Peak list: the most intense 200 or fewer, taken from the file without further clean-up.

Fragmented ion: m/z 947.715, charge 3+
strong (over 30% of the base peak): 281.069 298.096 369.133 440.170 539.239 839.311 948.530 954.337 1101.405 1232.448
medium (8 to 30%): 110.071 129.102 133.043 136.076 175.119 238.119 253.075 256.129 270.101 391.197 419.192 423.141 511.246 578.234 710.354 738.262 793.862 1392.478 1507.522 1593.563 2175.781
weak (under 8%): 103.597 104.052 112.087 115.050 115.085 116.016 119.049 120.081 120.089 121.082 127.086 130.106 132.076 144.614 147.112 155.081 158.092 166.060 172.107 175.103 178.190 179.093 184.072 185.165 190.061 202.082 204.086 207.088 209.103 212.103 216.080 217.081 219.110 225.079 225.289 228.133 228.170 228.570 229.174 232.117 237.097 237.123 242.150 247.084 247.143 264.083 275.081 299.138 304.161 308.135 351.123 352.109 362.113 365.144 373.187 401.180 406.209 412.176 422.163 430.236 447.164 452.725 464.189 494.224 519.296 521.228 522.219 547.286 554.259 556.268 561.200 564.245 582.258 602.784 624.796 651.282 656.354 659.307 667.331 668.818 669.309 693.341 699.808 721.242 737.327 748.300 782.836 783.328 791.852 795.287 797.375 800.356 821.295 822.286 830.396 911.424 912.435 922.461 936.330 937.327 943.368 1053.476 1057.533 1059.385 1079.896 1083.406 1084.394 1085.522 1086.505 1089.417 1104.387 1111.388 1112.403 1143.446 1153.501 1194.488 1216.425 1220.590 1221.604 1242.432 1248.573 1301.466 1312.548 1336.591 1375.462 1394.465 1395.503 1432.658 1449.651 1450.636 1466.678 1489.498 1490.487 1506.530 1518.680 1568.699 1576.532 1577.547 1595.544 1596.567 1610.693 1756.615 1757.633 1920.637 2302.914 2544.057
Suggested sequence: C[+57.0215]HAAVKPGTYYSNC[+57.0215]MFDTC[+57.0215]NC[+57.0215]ER
Probability: 99%
Next best: none
Elemental formula: C116H173N35O39S5
Backbone bonds with an ion: 19 of 22
Order not fixed by the main ion series: C1-H2, P7-T9
Labelled peaks:
104.052: Imm-M
110.071: Imm-H
112.087: Imm-R-NH3
120.081: Imm-F
121.082: Imm-F isotope
127.086: internal PG-CO
133.043: a1
136.076: Imm-Y
155.081: internal PG
158.092: y1-NH3
175.119: y1
184.072: internal SN-H2O
202.082: internal SN
209.103: internal HA
217.081: internal DT
228.170: internal VK
229.174: internal VK isotope
238.119: internal PGT-H2O
242.150: internal AAV
247.084: internal NC[+57.0215]-CO
256.129: internal PGT
270.101: a2
275.081: internal NC[+57.0215]
298.096: b2
304.161: y2
351.123: b3-H2O
362.113: internal SNC[+57.0215]
365.144: internal YSN
369.133: b3
412.176: a4
419.192: internal PGTY
422.163: b4-H2O
440.170: b4
447.164: y3-NH3
452.725: b9-H2O^2
464.189: y3
511.246: a5
521.228: b5-H2O
539.239: b5
578.234: y4
582.258: internal PGTYY
624.796: b11^2
659.307: b12-H2O^2
667.331: b6
721.242: y5-NH3
738.262: y5
821.295: y6-H2O
822.286: y6-NH3
839.311: y6
922.461: b9
936.330: y7-H2O
954.337: y7
1083.406: y8-H2O
1085.522: b10
1101.405: y8
1143.446: y18-NH3^2
1220.590: a11
1221.604: a11 isotope
1232.448: y9
1248.573: b11
1375.462: y10-NH3
1392.478: y10
1449.651: b13
1489.498: y11-NH3
1506.530: y11
1507.522: y11 isotope
1576.532: y12-NH3
1577.547: y12-NH3 isotope
1593.563: y12
1756.615: y13
2544.057: y21

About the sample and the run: Sample details: material: cells. The proteins were cleaved with trypsin. Run on Orbitrap Fusion Lumos.